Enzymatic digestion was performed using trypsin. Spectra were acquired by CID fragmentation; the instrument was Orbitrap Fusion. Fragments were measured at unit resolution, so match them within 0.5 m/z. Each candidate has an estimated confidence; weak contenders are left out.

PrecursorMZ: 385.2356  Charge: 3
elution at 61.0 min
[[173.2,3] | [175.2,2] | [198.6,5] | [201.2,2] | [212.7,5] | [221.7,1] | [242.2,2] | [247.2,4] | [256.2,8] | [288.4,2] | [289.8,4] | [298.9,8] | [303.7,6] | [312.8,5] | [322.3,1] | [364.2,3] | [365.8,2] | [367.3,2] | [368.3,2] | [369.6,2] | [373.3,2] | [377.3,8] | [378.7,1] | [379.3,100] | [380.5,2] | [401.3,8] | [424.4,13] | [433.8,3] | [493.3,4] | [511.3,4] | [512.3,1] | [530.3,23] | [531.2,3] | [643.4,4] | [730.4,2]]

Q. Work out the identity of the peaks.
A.
ion	m/z
y1+	175.2
y3++	201.2
b2++	212.7
b3++	256.2
b4++	312.8
y6++	365.8
b5++	377.3
precursor-H2O+++	379.3
y3+	401.3
b2+	424.4
b6++	433.8
b3-H2O+	493.3
b3+	511.3
b3+ iso1	512.3
y4+	530.3
y4+ iso1	531.2
y5+	643.4
y6+	730.4

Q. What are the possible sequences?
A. (+229.16)-GHSLELLR
Posterior probability: 0.99

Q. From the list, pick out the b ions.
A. b2, b3, b4, b5 and b6.

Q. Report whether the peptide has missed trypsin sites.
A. It has none.